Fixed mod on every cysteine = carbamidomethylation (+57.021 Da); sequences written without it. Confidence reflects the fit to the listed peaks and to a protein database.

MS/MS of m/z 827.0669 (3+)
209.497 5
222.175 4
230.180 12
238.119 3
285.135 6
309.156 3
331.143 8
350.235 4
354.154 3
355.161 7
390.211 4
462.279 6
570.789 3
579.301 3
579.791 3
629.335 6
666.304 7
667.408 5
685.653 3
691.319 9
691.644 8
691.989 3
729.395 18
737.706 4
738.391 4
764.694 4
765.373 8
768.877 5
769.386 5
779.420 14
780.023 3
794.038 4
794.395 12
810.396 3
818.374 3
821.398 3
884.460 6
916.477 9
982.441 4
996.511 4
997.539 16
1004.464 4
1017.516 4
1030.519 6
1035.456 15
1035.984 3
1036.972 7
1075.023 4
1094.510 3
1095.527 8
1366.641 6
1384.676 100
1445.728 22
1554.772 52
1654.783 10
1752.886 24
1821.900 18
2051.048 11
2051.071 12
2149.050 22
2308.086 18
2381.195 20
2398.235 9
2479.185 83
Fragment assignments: 222.175 y2, 350.235 y3, 579.301 y5, 779.420 y7, 390.211 y7 2+, 916.477 y8, 1030.519 y9, 579.791 y10 2+, 1384.676 y12, 1752.886 y16, 2149.050 y19, 1075.023 y19 2+, 331.143 b3, 982.441 b9, 1095.527 b10, 570.789 y10-H2O 2+, 1366.641 y12-H2O, 1821.900 y17-H3PO4, 1017.516 y18-H2O 2+, 2051.071 y19-H3PO4, 629.335 b6-H3PO4, 355.161 b6-H2O 2+, 884.460 b9-H3PO4, 997.539 b10-H3PO4, 794.395 p-H3PO4 3+, 821.398 p-NH3 3+, 2479.185 p, 230.180 int. PK[Label:2H(4)]
Best hit: GICPK[Label:2H(4)]S[Phospho]PSAIPEQNHSLNDQAK[Label:2H(4)]
Est. probability: 0.95
Alternative assignments: n/a
Modifications: a SILAC label on K5, phosphorylation on S6 and a SILAC label on K22
Formula: C100H156[2H]8N31O38PS
Share of listed intensity explained: 57%
Cleavages seen: 11 of 21
Taxon: Homo sapiens
Observed mass: 2478.179 Da
Order not fixed by the main ion series: G1-C3, P4-S6, P7-A9, P11-E12, S16-L17, N18-D19, A21-K22

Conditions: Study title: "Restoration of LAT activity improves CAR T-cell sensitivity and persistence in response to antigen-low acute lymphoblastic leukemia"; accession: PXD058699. The sample was sourced from Homo sapiens. Protease used: trypsin. Tandem mass spectra were obtained on Q Exactive HF-X. Fragment m/z values are singly charged equivalents where a charge could be assigned, and as recorded otherwise.